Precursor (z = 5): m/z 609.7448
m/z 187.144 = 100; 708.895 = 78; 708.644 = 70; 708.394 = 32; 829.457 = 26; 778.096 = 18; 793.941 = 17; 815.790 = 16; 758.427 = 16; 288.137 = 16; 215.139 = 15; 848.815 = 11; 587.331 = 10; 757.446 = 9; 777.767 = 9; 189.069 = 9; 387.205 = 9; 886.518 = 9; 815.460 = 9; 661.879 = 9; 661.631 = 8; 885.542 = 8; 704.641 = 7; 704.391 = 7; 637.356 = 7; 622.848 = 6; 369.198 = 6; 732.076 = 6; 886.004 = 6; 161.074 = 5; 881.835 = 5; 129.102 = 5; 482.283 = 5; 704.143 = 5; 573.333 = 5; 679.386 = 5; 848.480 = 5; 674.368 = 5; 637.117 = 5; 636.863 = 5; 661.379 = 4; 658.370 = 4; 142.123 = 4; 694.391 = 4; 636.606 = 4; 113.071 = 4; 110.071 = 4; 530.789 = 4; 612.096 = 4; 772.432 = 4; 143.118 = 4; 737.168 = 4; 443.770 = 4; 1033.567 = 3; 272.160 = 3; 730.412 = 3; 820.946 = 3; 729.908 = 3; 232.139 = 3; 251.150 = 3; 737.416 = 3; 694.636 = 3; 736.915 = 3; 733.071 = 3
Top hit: TIGMVVIHKTGHIAAGTSTNGIKFKIHGR, probability 99%
Error: +0.3 ppm; Share of listed intensity explained: 49%; Bond coverage: 18 of 28; Taxon: Homo sapiens; Precursor neutral mass: 3043.688 Da
Labelled peaks: Imm-H 110.071, a2 187.144, b2 215.139, y2 232.139, b3 272.160, internal GMV 288.137, y3 369.198, internal GMVV 387.205, y4 482.283, y12^2+ 679.386, b13^2+ 694.391, b14^2+ 729.908, b14^2+ iso1 730.412, y21^3+ 732.076, y6 757.446, y14^2+ 758.427, y22^3+ 777.767, y22^3+ iso1 778.096, b16^2+ 793.941, y23^3+ 815.460, y23^3+ iso1 815.790, y16-17^2+ 820.946, y16^2+ 829.457, y24^3+ 848.480, y24^3+ iso1 848.815, y7 885.542, y17^2+ 886.004, y20^2+ 1033.567

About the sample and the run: organism=Homo sapiens. Spectra were acquired by HCD fragmentation.